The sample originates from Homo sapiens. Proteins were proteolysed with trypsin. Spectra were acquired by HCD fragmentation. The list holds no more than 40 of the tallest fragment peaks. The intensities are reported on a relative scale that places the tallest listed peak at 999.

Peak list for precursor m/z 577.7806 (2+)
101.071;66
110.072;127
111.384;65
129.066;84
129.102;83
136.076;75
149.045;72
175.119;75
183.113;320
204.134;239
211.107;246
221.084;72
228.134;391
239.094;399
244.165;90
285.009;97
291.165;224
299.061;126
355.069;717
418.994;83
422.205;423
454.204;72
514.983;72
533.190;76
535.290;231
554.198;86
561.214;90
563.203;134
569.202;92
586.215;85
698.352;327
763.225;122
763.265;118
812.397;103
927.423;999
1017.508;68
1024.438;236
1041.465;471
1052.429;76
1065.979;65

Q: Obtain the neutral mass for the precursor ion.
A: Using (m/z − 1.00728) × 2, the mass is 1153.547 Da.

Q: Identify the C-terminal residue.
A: K, lysine.

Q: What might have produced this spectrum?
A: LNN[+0.9840]NYLMSGK
Match probability: 95%

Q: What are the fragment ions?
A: y1-H2O (129.10), imm Y (136.08), y2 (204.13), b2-NH3 (211.11), b2 (228.13), y3 (291.17), y4 (422.21), y5 (535.29), y6 (698.35), y7 (812.40), y8 (927.42), y9-NH3 (1024.44), y9 (1041.47)

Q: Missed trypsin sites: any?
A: No, none.